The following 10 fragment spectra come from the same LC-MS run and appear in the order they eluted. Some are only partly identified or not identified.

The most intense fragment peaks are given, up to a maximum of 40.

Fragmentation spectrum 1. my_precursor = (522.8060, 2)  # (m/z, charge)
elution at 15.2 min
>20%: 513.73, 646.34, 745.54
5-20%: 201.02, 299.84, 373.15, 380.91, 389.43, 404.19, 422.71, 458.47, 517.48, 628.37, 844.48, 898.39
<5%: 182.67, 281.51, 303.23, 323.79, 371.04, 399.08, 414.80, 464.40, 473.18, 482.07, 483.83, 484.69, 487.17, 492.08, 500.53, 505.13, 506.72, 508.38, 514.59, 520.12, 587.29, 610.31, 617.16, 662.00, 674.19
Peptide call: EAVVEITRK (prob. 0.99)
Intensity explained: 71% | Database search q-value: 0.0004 | Species: Trichococcus patagoniensis
Identified fragments: 303.23 y2 | 404.19 y3 | 646.34 y5 | 323.79 y5 2+ | 745.54 y6 | 373.15 y6 2+ | 844.48 y7 | 422.71 y7 2+ | 201.02 b2 | 399.08 b4 | 898.39 b8 | 628.37 y5-H2O | 513.73 parent-H2O 2+

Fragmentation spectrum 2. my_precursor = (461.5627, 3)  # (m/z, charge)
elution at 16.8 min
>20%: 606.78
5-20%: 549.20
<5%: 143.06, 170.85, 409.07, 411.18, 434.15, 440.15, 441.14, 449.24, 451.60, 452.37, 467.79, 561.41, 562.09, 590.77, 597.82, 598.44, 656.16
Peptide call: AVDYLRENGM(+15.99)AK (prob. 0.90)
Intensity explained: 82% | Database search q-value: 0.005 | Species: Trichococcus patagoniensis
Identified fragments: 549.20 y9 2+ | 606.78 y10 2+ | 170.85 b2 | 449.24 b4

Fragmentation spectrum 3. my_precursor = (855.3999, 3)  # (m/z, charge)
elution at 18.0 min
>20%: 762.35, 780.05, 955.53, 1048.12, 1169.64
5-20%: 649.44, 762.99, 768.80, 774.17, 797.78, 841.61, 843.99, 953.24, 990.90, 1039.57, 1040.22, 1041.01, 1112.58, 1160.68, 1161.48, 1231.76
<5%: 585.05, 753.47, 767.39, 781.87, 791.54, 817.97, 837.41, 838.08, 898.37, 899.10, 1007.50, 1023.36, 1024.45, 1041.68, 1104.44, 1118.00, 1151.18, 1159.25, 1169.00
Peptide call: LINENANNSAPEEKSGEEDFQTK (prob. 0.99)
Intensity explained: 69% | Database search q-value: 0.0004 | Species: Trichococcus patagoniensis
Identified fragments: 1040.22 y9 | 762.35 y13 2+ | 841.61 y15 2+ | 898.37 y16 2+ | 955.53 y17 2+ | 990.90 y18 2+ | 1048.12 y19 2+ | 1112.58 y20 2+ | 1169.64 y21 2+ | 780.05 y21 3+ | 762.99 b14 2+ | 1160.68 y21-H2O 2+ or y21-NH3 2+

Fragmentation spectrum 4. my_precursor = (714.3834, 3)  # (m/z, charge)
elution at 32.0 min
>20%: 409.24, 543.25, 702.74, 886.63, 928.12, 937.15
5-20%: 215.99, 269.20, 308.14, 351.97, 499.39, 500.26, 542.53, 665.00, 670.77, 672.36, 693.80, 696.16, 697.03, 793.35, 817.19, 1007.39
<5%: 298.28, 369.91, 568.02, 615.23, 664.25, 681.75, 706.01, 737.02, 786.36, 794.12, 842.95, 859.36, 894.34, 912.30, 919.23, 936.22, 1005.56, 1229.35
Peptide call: MHTSVLENPDSISQTILKK (prob. 0.99)
Intensity explained: 63% | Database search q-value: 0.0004 | Species: Trichococcus patagoniensis
Identified fragments: 409.24 y7 2+ | 615.23 y11 2+ | 672.36 y12 2+ | 737.02 y13 2+ | 793.35 y14 2+ | 842.95 y15 2+ | 886.63 y16 2+ | 937.15 y17 2+ | 1005.56 y18 2+ | 670.77 y18 3+ | 269.20 b2 | 912.30 b8 | 928.12 y17-H2O 2+ | 894.34 b8-H2O

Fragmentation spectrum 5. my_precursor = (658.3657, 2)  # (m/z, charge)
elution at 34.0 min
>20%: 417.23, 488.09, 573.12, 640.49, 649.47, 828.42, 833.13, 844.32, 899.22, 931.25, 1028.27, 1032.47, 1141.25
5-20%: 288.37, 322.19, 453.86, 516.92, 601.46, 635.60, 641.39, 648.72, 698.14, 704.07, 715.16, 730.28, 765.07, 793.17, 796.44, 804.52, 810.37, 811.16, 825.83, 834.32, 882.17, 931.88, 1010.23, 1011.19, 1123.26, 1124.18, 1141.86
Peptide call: GLLTSNEIAEIR (prob. 0.99)
Intensity explained: 59% | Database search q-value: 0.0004 | Species: Trichococcus patagoniensis
Identified fragments: 417.23 y3 | 488.09 y4 | 601.46 y5 | 730.28 y6 | 844.32 y7 | 931.25 y8 | 1032.47 y9 | 516.92 y9 2+ | 573.12 y10 2+ | 715.16 b7 | 828.42 b8 | 899.22 b9 | 1028.27 b10 | 1141.25 b11 | 698.14 b7-NH3 | 810.37 b8-H2O | 811.16 b8-NH3 | 882.17 b9-NH3 | 649.47 parent-H2O 2+

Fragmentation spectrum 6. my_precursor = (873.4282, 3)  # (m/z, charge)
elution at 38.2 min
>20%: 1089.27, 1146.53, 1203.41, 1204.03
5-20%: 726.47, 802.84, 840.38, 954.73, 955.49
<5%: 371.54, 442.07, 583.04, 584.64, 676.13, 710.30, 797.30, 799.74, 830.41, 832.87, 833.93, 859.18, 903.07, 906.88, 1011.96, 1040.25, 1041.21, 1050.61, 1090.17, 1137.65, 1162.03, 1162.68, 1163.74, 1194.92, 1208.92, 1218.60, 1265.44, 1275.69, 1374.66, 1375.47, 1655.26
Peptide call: VLNDPGNPDTIEDYERWTQISR (prob. 0.90)
Intensity explained: 66% | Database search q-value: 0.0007 | Species: Trichococcus patagoniensis
Identified fragments: 954.73 y15 2+ | 1011.96 y16 2+ | 1089.27 y18 2+ | 726.47 y18 3+ | 1146.53 y19 2+ | 1203.41 y20 2+ | 802.84 y20 3+ | 442.07 b4 | 710.30 b7

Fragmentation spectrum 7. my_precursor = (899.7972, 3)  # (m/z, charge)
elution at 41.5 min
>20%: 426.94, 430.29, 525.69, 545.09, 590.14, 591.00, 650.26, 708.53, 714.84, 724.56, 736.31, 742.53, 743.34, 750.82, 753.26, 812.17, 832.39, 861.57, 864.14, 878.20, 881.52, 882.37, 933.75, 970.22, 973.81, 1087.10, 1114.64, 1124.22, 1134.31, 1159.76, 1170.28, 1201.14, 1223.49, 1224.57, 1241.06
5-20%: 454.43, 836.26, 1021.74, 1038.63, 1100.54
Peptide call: TADAAGYTGVILGEGSVDLYNDKVLR (prob. 0.60)
Identified fragments: 973.81 y18 2+ | 1170.28 y22 2+ | 430.29 b5 | 650.26 b7 | 454.43 y7 2+ or b10 2+

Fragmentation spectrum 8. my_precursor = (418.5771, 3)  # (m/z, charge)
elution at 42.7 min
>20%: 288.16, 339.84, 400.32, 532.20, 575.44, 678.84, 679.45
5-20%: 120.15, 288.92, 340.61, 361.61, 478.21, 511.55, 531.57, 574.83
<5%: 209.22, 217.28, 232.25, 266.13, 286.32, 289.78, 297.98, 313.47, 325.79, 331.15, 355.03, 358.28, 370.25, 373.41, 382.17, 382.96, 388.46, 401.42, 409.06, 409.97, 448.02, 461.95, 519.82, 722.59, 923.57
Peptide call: HAPILFPFVGR (prob. 0.99)
Intensity explained: 75% | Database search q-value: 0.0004 | Species: Trichococcus patagoniensis
Identified fragments: 232.25 y2 | 331.15 y3 | 478.21 y4 | 575.44 y5 | 288.16 y5 2+ | 361.61 y6 2+ | 209.22 b2 | 532.20 b5 | 679.45 b6 | 339.84 b6 2+ | 923.57 b8 | 531.57 b10-H2O 2+ | 120.15 imm F

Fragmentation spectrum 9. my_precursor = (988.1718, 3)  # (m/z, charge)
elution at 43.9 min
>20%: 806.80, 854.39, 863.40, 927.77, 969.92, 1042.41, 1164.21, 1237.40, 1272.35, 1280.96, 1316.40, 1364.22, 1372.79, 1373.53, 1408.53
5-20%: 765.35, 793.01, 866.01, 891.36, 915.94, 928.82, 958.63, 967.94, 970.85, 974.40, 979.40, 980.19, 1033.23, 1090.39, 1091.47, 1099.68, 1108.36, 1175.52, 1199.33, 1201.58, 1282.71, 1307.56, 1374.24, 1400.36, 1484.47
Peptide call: MAEQPIREDSLLTGALEQTNEAYALAK (prob. 0.99)
Intensity explained: 55% | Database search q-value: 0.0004 | Species: Trichococcus patagoniensis
Identified fragments: 765.35 y7 | 1108.36 y10 | 1237.40 y11 | 1316.40 y24 2+ | 806.80 b15 2+ | 863.40 b16 2+ | 1042.41 b19 2+ | 1099.68 b20 2+ | 1164.21 b21 2+ | 1280.96 b23 2+ | 1373.53 b25 2+ | 1408.53 b26 2+ | 854.39 b16-H2O 2+ | 1272.35 b23-H2O 2+ | 1364.22 b25-H2O 2+

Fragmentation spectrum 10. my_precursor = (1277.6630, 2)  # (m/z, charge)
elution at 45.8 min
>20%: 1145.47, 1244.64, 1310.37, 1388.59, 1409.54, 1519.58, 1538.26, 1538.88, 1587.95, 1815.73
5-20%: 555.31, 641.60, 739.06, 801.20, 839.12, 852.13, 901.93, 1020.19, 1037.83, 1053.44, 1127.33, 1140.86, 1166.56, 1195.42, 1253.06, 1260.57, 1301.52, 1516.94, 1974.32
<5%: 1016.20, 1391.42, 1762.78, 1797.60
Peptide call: VLDGAVALLDAQSGVEPQTETVWR (prob. 0.90)
Intensity explained: 68% | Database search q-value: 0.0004 | Species: Trichococcus patagoniensis
Identified fragments: 1016.20 y8 | 1145.47 y9 | 1244.64 y10 | 1301.52 y11 | 1388.59 y12 | 1516.94 y13 | 1587.95 y14 | 1815.73 y16 | 555.31 b6 | 739.06 b8 | 1166.56 b12 | 1310.37 b14 | 1409.54 b15 | 1538.88 b16 | 1127.33 y9-H2O | 1797.60 y16-H2O | 852.13 y15 2+ or b9

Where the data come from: The sample was prepared from Trichococcus patagoniensis. Experimental condition: strain: DSM 18806T; material: cells; treatment: growth at 30 °C; extract: French press lysate, in-gel tryptic digest; fraction: gel slice c. Digestion protease: trypsin. Mass spectrometer: LTQ Orbitrap. Fragmentation method: CID. The fragment scans are low resolution (about ±0.5 m/z).